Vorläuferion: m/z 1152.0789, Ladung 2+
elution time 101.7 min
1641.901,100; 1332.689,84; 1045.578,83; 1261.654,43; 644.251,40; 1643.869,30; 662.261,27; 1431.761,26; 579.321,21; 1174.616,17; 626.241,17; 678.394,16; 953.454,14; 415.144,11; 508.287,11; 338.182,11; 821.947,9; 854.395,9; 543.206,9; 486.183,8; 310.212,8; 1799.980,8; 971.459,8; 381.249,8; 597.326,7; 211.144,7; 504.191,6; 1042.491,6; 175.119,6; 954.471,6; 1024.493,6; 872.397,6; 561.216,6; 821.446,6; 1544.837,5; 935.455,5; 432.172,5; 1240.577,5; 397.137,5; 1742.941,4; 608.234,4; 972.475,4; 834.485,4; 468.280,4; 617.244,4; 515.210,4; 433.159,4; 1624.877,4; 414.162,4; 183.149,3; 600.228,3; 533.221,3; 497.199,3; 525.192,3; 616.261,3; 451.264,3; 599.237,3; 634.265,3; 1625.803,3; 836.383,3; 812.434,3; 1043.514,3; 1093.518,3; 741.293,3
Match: ETSDAGTPLVASEPNGVVAGIYR 99%
Modified residues: none
Molecular formula: C99H159N27O36
Precursor error: -0.4 ppm
Intensity explained: 85%
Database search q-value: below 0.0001
Neutral mass: 2302.143 Da
Order taken from the database: E1-D4, P14-N15, G16-V17
Assigned peaks:
| m/z | ion |
|---|---|
| 175.119 | y1+ |
| 183.149 | int PL-CO |
| 211.144 | int PL |
| 310.212 | int PLV |
| 338.182 | y2+ |
| 381.249 | int PLVA |
| 415.144 | b4-H2O+ |
| 433.159 | b4+ |
| 451.264 | y3+ |
| 468.280 | int PLVAS |
| 486.183 | b5-H2O+ |
| 504.191 | b5+ |
| 508.287 | y4+ |
| 533.221 | a6+ |
| 543.206 | b6-H2O+ |
| 561.216 | b6+ |
| 579.321 | y5+ |
| 597.326 | int PLVASE |
| 634.265 | a7+ |
| 644.251 | b7-H2O+ |
| 662.261 | b7+ |
| 678.394 | y6+ |
| 741.293 | b8-H2O+ |
| 812.434 | y16-H2O++ |
| 821.446 | y16++ |
| 821.947 | y16++ 13C |
| 834.485 | y8+ |
| 854.395 | b9-H2O+ |
| 872.397 | b9+ |
| 953.454 | b10-H2O+ |
| 971.459 | b10+ |
| 1024.493 | b11-H2O+ |
| 1042.491 | b11+ |
| 1045.578 | y10+ |
| 1174.616 | y11+ |
| 1240.577 | b13-H2O+ |
| 1261.654 | y12+ |
| 1332.689 | y13+ |
| 1431.761 | y14+ |
| 1544.837 | y15+ |
| 1624.877 | y16-NH3+ |
| 1641.901 | y16+ |
| 1742.941 | y17+ |
| 1799.980 | y18+ |

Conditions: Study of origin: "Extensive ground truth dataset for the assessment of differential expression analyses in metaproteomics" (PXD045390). The enzyme used for digestion was trypsin. Instrument and fragmentation method: Orbitrap Exploris 480, HCD.